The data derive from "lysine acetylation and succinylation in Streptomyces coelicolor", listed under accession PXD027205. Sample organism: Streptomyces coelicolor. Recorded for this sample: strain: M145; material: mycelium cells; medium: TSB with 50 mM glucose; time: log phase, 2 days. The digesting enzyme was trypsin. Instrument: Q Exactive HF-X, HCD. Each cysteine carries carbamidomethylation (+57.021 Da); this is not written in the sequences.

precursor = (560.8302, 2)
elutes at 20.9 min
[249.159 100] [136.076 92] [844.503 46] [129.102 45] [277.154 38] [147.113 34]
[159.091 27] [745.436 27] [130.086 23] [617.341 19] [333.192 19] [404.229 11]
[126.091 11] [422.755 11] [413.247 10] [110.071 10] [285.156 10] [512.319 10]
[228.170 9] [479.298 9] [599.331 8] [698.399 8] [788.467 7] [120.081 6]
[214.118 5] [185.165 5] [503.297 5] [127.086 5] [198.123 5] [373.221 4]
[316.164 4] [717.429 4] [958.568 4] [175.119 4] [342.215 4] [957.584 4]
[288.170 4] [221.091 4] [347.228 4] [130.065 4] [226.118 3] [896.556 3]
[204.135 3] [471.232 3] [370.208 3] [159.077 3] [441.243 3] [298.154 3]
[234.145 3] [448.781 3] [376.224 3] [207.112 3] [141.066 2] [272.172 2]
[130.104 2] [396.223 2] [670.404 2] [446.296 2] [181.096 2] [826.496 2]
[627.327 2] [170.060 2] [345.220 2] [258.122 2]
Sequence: YIVKNVAWK
Certainty: 99%
Modified residues: none
Elemental formula: C55H85N13O12
Mass error: +1.6 ppm
Bonds covered: 8 of 8
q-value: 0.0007
Order not fixed by the main ion series: none
What each peak is: [(129.102, "y1-H2O"), (130.086, "y1-NH3"), (130.104, "y1-H2O 13C"), (136.076, "immonium Y"), (147.113, "y1"), (159.091, "immonium W"), (214.118, "internal NV"), (228.170, "internal VK"), (249.159, "a2"), (258.122, "internal AW"), (277.154, "b2"), (285.156, "internal NVA"), (316.164, "y2-NH3"), (333.192, "y2"), (342.215, "internal VKN"), (373.221, "y6++"), (376.224, "b3"), (404.229, "y3"), (413.247, "internal KNVA"), (422.755, "y7++"), (471.232, "internal NVAW"), (479.298, "y8++"), (503.297, "y4"), (617.341, "y5"), (717.429, "b6"), (745.436, "y6"), (788.467, "b7"), (844.503, "y7"), (957.584, "y8")]